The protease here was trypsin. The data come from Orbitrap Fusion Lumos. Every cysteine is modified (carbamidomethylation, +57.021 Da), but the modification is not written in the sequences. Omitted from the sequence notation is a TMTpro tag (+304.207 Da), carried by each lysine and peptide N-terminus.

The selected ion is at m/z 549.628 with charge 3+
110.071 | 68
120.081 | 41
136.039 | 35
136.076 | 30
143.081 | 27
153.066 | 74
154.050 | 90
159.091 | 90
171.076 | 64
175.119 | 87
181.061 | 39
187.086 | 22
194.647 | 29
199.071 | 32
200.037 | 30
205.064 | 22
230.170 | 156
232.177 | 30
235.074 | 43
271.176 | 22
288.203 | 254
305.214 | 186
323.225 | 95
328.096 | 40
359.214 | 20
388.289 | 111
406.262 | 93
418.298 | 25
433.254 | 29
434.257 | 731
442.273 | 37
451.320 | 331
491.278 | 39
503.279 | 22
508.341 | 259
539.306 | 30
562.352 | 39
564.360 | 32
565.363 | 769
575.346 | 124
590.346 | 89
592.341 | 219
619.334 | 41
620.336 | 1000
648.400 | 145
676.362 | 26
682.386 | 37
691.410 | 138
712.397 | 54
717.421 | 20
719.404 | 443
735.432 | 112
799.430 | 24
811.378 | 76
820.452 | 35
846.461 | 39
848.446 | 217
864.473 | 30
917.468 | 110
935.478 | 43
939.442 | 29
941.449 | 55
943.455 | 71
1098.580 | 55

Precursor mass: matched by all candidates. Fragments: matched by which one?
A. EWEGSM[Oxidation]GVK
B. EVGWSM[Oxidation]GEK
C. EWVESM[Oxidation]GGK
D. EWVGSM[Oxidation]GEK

Option C, EWVESM[Oxidation]GGK. Matching b and y ions: 3 for A, 3 for B, 10 for C and 4 for D.

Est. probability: 99%
Ion assignments:
m/z 620.336: b2
m/z 565.363: y3
m/z 434.257: b1
m/z 719.404: b3
m/z 451.320: y1
m/z 508.341: y2
m/z 592.341: a2
m/z 848.446: b4
m/z 305.214: intact tag
m/z 648.400: y4-CH4SO
m/z 691.410: a3
m/z 735.432: y5-CH4SO
m/z 917.468: b5-H2O
m/z 406.262: a1
m/z 159.091: imm. W
m/z 712.397: y4
m/z 935.478: b5
m/z 235.074: int SM[Oxidation]
m/z 820.452: a4
m/z 864.473: y6-CH4SO
m/z 799.430: y5
m/z 205.064: int M[Oxidation]G